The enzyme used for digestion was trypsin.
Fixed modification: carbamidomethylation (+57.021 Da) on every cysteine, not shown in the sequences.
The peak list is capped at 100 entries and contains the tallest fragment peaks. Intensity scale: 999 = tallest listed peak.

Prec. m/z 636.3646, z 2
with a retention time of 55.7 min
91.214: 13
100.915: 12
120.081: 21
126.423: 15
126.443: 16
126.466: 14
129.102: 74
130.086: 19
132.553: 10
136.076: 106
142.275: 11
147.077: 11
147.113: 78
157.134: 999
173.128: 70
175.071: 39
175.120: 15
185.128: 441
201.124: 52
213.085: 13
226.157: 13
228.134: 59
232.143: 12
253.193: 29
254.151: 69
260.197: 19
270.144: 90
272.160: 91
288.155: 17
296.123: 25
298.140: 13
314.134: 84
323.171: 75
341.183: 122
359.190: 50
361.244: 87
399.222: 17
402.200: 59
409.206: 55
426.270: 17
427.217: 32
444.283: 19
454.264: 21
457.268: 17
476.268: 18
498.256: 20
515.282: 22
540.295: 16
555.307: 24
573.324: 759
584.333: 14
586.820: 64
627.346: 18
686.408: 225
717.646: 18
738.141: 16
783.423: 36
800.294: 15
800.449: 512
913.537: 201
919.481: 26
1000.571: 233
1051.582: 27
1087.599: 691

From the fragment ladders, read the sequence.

The precursor sits at m/z 636.3646 with charge 2+, so the neutral mass is 1270.715 Da.

y ions, from the C-terminus, starting at water plus a proton (19.018):
y1 147.113: +128.095 = K
y2 260.197: +113.084 = L/I
y3 361.244: +101.047 = T
y4 476.268: +115.024 = D
y5 573.324: +97.056 = P
y6 686.408: +113.084 = L/I
y7 800.449: +114.041 = N
y8 913.537: +113.088 = L/I
y9 1000.571: +87.034 = S
y10 1087.599: +87.028 = S
The gap from the last y ion to the whole peptide (MH+) is 184.12, which corresponds to a gap consistent with A + L/I

b ions, from the N-terminus, starting at a proton (1.007):
b2 185.128: +184.121 = a gap consistent with A + L/I
b3 272.160: +87.032 = S
b4 359.190: +87.030 = S

From these steps alone: (184.121 Da)SSLNLPDTLK. Mass does not tell L from I, so L stands for either.

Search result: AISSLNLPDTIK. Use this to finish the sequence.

- AI: calculated 184.121, observed 184.121
The peptide's calculated mass is 1270.713 Da.

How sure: 99%
Interpreted peaks: 129.102 [y1-H2O], 130.086 [y1-NH3], 147.077 [int SS-CO], 147.113 [y1], 157.134 [a2], 173.128 [int IS-CO], 175.071 [int SS], 185.128 [b2], 201.124 [int IS], 213.085 [int PD], 228.134 [int LN], 254.151 [b3-H2O], 260.197 [y2], 270.144 [int ISS-H2O], 272.160 [b3], 288.155 [int ISS], 296.123 [int PDT-H2O], 314.134 [int PDT], 341.183 [b4-H2O], 359.190 [b4], 361.244 [y3], 402.200 [int SSLN], 427.217 [int LPDT], 454.264 [b5-H2O], 457.268 [y8(2+)], 476.268 [y4], 573.324 [y5], 686.408 [y6], 783.423 [y7-NH3], 800.449 [y7], 913.537 [y8], 1000.571 [y9], 1087.599 [y10]